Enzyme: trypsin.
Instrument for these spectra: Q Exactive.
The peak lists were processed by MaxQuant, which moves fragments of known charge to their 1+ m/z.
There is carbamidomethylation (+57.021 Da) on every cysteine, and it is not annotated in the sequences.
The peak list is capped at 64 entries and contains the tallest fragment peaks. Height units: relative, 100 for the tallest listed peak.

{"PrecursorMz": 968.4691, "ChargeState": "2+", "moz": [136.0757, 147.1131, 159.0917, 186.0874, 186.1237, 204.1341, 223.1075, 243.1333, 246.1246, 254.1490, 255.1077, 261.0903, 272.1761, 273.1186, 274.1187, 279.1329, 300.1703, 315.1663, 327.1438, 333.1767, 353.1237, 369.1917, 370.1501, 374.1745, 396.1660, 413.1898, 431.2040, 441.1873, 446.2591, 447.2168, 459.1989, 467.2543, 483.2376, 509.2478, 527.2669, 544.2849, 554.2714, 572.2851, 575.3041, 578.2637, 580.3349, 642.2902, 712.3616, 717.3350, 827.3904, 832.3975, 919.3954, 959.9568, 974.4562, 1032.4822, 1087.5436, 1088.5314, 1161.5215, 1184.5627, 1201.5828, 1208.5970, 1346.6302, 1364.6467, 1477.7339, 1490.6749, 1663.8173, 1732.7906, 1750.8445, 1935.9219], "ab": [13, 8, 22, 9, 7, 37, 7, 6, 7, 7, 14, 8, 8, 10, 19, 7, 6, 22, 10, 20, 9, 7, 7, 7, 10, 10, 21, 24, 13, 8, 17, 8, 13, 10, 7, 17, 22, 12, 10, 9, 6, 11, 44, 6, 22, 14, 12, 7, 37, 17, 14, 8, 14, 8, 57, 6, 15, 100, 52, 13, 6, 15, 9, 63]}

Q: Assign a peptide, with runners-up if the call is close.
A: GGASWLYNLFDHEIEGK - firm

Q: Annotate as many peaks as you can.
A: 1364.65: y11; 1935.92: precursor; 1201.58: y10; 1477.73: y12; 712.36: y6; 974.46: y8; 204.13: y2; 441.19: b5-H2O; 554.27: b6-H2O; 315.17: y3-H2O; 159.09: immonium W; 827.39: y7; 431.20: a5; 333.18: y3; 274.12: internal SW; 544.28: a6; 459.20: b5; 1346.63: y11-H2O; 1732.79: b15; 255.11: b4-H2O; 1087.54: y9; 446.26: y4; 136.08: immonium Y; 1490.67: b13; 572.29: b6; 273.12: b4; 575.30: y5; 186.09: b3; 1750.84: y14; 272.18: internal WL-CO; 1184.56: y10-NH3; 147.11: y1; 959.96: precursor-NH3++; 186.12: y2-H2O; 246.12: internal SW-CO; 243.13: internal EI; 1663.82: y13; 300.17: internal WL; 717.34: b7-H2O

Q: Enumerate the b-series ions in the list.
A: b3, b4, b5, b6, b13 and b15.

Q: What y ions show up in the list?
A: y1, y2, y3, y4, y5, y6, y7, y8, y9, y10, y11, y12, y13 and y14.